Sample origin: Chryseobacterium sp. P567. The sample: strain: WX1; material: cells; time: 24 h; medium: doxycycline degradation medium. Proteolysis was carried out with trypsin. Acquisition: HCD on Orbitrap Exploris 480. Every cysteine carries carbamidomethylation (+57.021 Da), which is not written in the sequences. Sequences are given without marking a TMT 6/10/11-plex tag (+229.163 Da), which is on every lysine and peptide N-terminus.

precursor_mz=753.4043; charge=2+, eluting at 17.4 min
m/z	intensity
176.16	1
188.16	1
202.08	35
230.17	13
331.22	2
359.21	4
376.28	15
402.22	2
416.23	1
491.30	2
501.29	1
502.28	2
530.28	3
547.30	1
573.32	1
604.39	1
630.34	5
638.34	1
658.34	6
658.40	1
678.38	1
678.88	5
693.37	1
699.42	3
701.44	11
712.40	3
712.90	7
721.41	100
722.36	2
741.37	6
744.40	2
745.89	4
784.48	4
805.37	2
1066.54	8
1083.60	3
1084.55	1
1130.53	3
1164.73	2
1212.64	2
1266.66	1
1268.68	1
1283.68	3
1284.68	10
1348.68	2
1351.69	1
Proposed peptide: EGNQM(ox)PIDK (prob. 0.99)
Modified residues: oxidation on M5 | Source protein: Class A beta-lactamase-related serine hydrolase (EU348_13100, A0A411DP40)
Ion assignments: 230.17 = tag ion, 331.22 = a1, 359.21 = b1, 376.28 = y1, 416.23 = b2, 491.30 = y2, 502.28 = a3, 530.28 = b3, 604.39 = y3, 630.34 = a4, 658.34 = b4, 701.44 = y4, 721.41 = precursor-CH4SO 2+, 741.37 = b5-CH4SO, 744.40 = precursor-H2O 2+, 784.48 = y5-CH4SO, 805.37 = b5, 1066.54 = b8-CH4SO, 1083.60 = y8-CH4SO, 1130.53 = b8